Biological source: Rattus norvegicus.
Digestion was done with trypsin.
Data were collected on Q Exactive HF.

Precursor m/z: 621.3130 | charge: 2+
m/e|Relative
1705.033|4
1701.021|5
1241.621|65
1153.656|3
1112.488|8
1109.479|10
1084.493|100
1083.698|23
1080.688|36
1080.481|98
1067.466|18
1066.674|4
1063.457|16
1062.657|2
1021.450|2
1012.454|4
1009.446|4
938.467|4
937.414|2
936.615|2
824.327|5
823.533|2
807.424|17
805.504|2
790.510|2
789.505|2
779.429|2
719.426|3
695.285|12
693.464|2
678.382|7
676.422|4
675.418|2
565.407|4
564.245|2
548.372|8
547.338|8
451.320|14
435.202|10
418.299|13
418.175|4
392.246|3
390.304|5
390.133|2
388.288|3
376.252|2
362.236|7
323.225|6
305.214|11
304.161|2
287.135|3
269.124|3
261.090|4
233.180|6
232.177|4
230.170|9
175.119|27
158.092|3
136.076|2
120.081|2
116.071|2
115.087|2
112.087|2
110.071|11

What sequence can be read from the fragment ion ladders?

Precursor (2+) at m/z 621.3130: neutral mass 1240.611 Da.

The y ladder begins at 19.018 (water plus a proton) and is read from the C-terminus:
y1 175.119: +156.101 = R
y2 304.161: +129.042 = E
y3 435.202: +131.041 = M
y4 564.245: +129.043 = E
y5 695.285: +131.040 = M
y6 824.327: +129.042 = E
From the final y ion to the full peptide (MH+): 417.29 = L/I with the terminal +304.21

b series (read from the N-terminus; start 1.007, a proton):
b1 418.299: +417.292 = L/I with the terminal +304.21
b2 547.338: +129.039 = E
b3 678.382: +131.044 = M
b4 807.424: +129.042 = E
b5 938.467: +131.043 = M
From the last b ion up to MH+ less water: 285.14 = a gap that may be E + R, or V + W (this step gives no order)

The sequence assigned to this spectrum is (tmtpro)-LEMEMER, and its computed mass is 1240.612 Da. Telling L from I takes more than these masses.

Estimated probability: 99%
Ion assignments:
mz,ion
175.119,y1
304.161,y2
435.202,y3
564.245,y4
695.285,y5
824.327,y6
418.299,b1
547.338,b2
678.382,b3
807.424,b4
938.467,b5
158.092,y1-NH3
287.135,y2-NH3
418.175,y3-NH3
390.304,a1
779.429,a4
1241.621,parent
112.087,immonium R-NH3
305.214,intact tag